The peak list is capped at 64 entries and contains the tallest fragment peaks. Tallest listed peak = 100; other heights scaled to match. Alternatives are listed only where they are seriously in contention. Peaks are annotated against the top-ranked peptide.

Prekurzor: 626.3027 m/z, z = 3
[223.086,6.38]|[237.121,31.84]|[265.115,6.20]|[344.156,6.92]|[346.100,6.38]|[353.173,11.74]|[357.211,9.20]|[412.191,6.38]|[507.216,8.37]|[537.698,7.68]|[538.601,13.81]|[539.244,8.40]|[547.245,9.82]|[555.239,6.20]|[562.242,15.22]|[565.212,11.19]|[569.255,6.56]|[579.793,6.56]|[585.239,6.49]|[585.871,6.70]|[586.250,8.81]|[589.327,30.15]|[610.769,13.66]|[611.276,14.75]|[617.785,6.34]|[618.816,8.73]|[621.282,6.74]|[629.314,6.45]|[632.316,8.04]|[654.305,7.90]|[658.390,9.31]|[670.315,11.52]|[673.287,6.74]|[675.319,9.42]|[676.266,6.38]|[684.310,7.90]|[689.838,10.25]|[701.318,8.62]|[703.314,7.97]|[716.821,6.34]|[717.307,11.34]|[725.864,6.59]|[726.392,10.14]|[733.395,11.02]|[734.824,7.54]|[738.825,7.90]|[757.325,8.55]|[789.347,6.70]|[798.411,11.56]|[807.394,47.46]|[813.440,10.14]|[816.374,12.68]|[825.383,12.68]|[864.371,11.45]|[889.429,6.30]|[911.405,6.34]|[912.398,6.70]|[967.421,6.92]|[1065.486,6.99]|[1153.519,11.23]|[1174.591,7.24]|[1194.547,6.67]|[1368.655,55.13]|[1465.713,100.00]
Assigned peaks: 237.121: a2 | 265.115: b2 | 344.156: internal GSAQ | 357.211: y3-NH3 | 412.191: b3 | 589.327: y6 | 703.314: b5 | 716.821: b12^2 | 726.392: y7 | 816.374: b14^2 | 1174.591: y11 | 1368.655: y12 | 1465.713: y13
Peptide: TYFPH(+57.02)FDVSHGSAQVK
Reliability: tentative
Next best: (+57.02)-TYFPHFDVSHGSAQVK (doubtful)
The site of the modification is ambiguous.
Precursor neutral mass: 1875.886 Da

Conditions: Biological source: Mus musculus. The sample: material: sperm; genotype: wild type; extract: urea lysate, trypsin digest. Proteolytic enzyme: trypsin. Instrument | timsTOF Pro.